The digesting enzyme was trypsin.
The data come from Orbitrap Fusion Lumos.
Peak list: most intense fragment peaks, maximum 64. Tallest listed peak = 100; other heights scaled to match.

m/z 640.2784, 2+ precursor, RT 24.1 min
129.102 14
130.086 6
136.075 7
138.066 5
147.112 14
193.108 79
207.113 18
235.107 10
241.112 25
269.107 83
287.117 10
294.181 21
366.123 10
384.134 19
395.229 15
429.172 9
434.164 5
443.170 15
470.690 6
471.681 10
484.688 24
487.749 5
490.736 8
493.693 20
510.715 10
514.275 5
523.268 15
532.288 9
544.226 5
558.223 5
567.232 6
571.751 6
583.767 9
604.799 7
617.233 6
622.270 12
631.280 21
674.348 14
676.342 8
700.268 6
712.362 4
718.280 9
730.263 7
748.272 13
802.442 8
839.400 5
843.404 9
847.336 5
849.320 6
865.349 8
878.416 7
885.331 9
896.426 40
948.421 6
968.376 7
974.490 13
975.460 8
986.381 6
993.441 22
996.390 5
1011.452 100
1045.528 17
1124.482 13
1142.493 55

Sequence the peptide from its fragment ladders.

The neutral mass is 1278.542 Da for the 2+ precursor at m/z 640.2784.

y ions read from the C-terminal end; the starting point is water plus a proton (19.018):
y1 147.112: +128.094 = K
y2 294.181: +147.069 = F
y3 395.229: +101.048 = T
y4 532.288: +137.059 = H
y6 676.342: +144.054 = a mass that would fit G + S
y7 839.400: +163.058 = Y
y8 896.426: +57.026 = G
y9 1011.452: +115.026 = tentatively D
y10 1142.493: +131.041 = M
From the last y ion to the whole peptide (MH+): 137.06 = H

Here is the b series, read from the N-terminus and starting from a proton (1.007):
b2 269.107: +268.100 = a mass that would fit H + M
b3 384.134: +115.027 = tentatively D
b 748.272: +364.138 = an unread stretch
b 885.331: +137.059 = H
b 986.381: +101.050 = T
Difference between MH+ less water and the last b ion: 275.16 = a mass that would fit F + K

What the steps support is HM[115.027]GY[144.054]HTFK; they leave the rest open.

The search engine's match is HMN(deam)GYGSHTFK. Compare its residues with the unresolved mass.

115.027: N(deam), 115.027 by calculation
144.054: GS, 144.053 by calculation
The peptide's calculated mass is 1278.545 Da.

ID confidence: almost certain, 99%
Annotated peaks: 147.112: y1, 294.181: y2, 395.229: y3, 532.288: y4, 676.342: y6, 839.400: y7, 896.426: y8, 1011.452: y9, 1142.493: y10, 571.751: y10^2, 269.107: b2, 384.134: b3, 748.272: b7, 885.331: b8, 443.170: b8^2, 986.381: b9, 493.693: b9^2, 567.232: b10^2, 129.102: y1-18, 130.086: y1-17, 514.275: y4-18, 878.416: y8-18, 993.441: y9-18, 1124.482: y10-18, 366.123: b3-18, 730.263: b7-18, 434.164: b8-18^2, 968.376: b9-18, 484.688: b9-18^2, 558.223: b10-18^2, 241.112: a2, 631.280: prec-18^2, 136.075: Y immonium